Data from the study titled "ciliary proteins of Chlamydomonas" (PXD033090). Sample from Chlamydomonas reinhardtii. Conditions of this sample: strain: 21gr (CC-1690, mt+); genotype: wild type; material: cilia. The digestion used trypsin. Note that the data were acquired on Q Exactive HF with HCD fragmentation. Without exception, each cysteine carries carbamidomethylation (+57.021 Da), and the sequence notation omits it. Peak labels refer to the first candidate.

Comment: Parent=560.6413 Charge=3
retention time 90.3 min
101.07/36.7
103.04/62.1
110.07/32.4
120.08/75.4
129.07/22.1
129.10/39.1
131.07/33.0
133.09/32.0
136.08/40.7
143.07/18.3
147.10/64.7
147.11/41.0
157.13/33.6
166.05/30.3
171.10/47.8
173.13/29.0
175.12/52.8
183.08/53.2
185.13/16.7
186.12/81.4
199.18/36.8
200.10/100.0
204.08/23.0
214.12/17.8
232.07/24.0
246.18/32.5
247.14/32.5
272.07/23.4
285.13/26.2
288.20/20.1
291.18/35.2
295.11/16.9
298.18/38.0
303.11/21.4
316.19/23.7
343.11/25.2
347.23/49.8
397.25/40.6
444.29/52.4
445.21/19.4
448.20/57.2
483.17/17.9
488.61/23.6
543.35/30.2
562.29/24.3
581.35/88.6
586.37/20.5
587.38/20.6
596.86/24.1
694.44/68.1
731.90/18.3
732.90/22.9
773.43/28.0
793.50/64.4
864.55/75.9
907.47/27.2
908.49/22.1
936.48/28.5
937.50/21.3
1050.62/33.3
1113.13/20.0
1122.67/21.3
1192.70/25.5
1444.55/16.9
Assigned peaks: 175.12 = y1 +R, 288.20 = y2 +L, 444.29 = y4 +GV, 581.35 = y5 +H, 291.18 = y5^2+, 694.44 = y6 +L, 793.50 = y7 +V, 864.55 = y8 +A, 596.86 = y12^2+, 200.10 = b2 +AQ, 731.90 = y14-18^2+, 183.08 = b2-17, 303.11 = internal CAA, 101.07 = imm Q, 110.07 = imm H
Potential peptides:
1) AQQCAASVAVLHGVLR 99%
PTMs: only the fixed ones
Formula: C71H122N24O21S
Theoretical neutral mass: 1678.8937 Da
Intensity explained: 32%
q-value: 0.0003
Source protein: MYND-type domain-containing protein (CHLRE_02g087000v5, A0A2K3E0Z5)
Residues the ladder does not order: A1-Q2, Q3-C4, A5-V8, G13-V14